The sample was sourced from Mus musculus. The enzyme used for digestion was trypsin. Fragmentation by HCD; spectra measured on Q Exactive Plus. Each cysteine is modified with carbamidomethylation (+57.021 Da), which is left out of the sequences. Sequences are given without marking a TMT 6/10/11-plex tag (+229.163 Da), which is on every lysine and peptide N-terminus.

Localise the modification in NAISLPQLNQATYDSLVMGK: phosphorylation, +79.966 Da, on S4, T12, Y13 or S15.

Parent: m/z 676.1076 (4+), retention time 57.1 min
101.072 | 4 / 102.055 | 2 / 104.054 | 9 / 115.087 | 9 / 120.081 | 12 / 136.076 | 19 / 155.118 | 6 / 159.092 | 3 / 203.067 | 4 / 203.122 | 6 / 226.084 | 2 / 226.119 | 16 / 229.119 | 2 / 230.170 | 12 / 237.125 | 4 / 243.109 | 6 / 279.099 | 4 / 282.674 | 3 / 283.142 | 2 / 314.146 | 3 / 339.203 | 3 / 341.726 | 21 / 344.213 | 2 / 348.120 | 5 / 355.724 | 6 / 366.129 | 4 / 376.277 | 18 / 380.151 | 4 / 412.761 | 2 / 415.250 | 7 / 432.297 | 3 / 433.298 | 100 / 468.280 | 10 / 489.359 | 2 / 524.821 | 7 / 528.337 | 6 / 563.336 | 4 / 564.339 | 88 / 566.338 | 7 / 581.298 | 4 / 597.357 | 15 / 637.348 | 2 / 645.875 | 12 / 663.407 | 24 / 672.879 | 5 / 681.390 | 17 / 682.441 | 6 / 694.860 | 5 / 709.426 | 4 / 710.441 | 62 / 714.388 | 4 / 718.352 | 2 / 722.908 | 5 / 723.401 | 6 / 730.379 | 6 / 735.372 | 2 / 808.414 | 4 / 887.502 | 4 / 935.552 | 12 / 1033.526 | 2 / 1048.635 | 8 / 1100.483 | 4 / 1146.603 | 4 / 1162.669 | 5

The position is S4, as in NAIS[Phospho]LPQLNQATYDSLVMGK. b5 at 808.414, b7 at 1033.526 and b8 at 1146.603: consistent with S4, not with T12. For b5 at 808.414, b7 at 1033.526 and b8 at 1146.603, S4 gives a match and placement on Y13 gives none. Looking at b5 at 808.414, b7 at 1033.526 and b8 at 1146.603, the match is with S4, not with S15.

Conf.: 0.99
Interpreted peaks: {"101.072": "immonium Q", "104.054": "immonium M", "136.076": "immonium Y", "203.067": "internal DS", "226.119": "internal PQ", "230.170": "whole tag", "243.109": "internal NQ", "279.099": "internal YD", "282.674": "y3^2", "314.146": "internal NQA", "339.203": "internal LPQ", "344.213": "b1", "348.120": "internal YDS-H2O", "366.129": "internal YDS", "376.277": "y1", "415.250": "b2", "433.298": "y2", "528.337": "b3", "564.339": "y3", "597.357": "b4-H3PO4", "663.407": "y4", "710.441": "b5-H3PO4", "808.414": "b5", "935.552": "b7-H3PO4", "1033.526": "b7", "1048.635": "b8-H3PO4", "1146.603": "b8", "1162.669": "b9-H3PO4"}